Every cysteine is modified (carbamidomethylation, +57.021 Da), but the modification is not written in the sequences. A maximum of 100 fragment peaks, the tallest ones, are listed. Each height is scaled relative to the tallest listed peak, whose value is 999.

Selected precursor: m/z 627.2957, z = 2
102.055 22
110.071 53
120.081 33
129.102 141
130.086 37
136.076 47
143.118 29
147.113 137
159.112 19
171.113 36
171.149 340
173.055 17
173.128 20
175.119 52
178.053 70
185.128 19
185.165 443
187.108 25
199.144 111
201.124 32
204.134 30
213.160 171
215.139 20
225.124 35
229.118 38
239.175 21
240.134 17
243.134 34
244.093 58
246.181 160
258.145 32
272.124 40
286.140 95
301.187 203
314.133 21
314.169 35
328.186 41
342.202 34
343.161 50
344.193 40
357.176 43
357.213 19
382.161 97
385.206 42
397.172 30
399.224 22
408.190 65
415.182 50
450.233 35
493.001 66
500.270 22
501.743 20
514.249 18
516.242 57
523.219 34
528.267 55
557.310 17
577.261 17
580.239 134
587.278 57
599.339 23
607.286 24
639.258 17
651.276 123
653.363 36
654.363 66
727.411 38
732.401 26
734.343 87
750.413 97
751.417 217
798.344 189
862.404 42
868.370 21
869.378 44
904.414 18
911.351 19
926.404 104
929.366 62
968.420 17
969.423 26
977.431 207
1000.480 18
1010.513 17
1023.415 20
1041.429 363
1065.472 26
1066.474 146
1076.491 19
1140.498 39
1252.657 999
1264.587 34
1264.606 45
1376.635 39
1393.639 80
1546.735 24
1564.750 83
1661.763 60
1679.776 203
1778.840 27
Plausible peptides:
1) IVDGAFAGN(deam)GGM(ox)K - 98%
Modified residues: deamidation on N9 and oxidation on M12
Formula: C53H84N14O19S
Calculated monoisotopic mass: 1252.5758 Da
Error: +0.8 ppm
Cleavages seen: 10 of 12
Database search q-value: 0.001
Precursor neutral mass: 1252.577 Da
Explained peaks: 120.081 = imm F | 129.102 = y1-H2O | 130.086 = y1-NH3 | 147.113 = y1 | 185.165 = a2 | 213.160 = b2 | 244.093 = DGA internal | 272.124 = VDG internal | 328.186 = b3 | 343.161 = VDGA internal | 344.193 = y4-CH4SO | 357.213 = a4 | 385.206 = b4 | 408.190 = y4 | 516.242 = y6-CH4SO | 523.219 = y5 | 580.239 = y6 | 587.278 = y7-CH4SO | 651.276 = y7 | 734.343 = y8-CH4SO | 798.344 = y8 | 862.404 = y10-CH4SO | 869.378 = y9 | 926.404 = y10 | 977.431 = y11-CH4SO | 1023.415 = y11-H2O | 1041.429 = y11 | 1140.498 = y12

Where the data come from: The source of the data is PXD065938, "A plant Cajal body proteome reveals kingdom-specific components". Sample from Nicotiana benthamiana. Sample details: material: leaf nuclear fractions and isolated Cajal bodies; extract: fluorescence-activated sorted nuclei and particles, crosslink reversed; method: label-free, Orbitrap Exploris 480, top20 HCD; pooled peak list. Proteolytic enzyme: trypsin. Multiply charged fragments may be listed at their singly charged m/z, since the data were charge-deconvoluted.